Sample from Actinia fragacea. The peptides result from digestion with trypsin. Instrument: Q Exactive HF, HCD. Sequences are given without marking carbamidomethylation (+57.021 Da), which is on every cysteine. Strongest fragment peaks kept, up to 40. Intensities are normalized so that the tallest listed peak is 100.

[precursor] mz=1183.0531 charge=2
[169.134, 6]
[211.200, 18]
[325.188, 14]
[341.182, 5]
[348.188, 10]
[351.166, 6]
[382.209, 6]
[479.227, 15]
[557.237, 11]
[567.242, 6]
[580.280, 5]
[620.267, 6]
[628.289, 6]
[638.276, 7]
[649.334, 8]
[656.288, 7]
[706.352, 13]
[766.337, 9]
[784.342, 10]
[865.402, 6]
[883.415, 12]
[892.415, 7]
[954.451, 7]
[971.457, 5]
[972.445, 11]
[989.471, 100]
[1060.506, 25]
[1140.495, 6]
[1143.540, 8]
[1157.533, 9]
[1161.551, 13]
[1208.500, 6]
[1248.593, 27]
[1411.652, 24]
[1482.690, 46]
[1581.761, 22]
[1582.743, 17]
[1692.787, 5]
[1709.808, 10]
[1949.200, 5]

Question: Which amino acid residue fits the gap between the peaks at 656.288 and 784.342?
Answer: The difference is 128.054, which corresponds to glutamine (Q), residue mass 128.059.

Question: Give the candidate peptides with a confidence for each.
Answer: ASEDGPVQVAYSTAPGEGGIMSNK (confidence 0.99)

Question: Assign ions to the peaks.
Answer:
- y3+, 348.188
- y4+, 479.227
- y6+, 649.334
- y7+, 706.352
- y9+, 892.415
- y10+, 989.471
- y11+, 1060.506
- y12+, 1161.551
- y13+, 1248.593
- y14+, 1411.652
- y15+, 1482.690
- y16+, 1581.761
- y17+, 1709.808
- b7+, 656.288
- b8+, 784.342
- b9+, 883.415
- b10+, 954.451
- y10-H2O+, 971.457
- y10-NH3+, 972.445
- y12-H2O+, 1143.540
- y17-NH3+, 1692.787
- b7-H2O+, 638.276
- b8-H2O+, 766.337
- b9-H2O+, 865.402
- a7+, 628.289
- internal-PVQ, 325.188
- internal-GPVQ, 382.209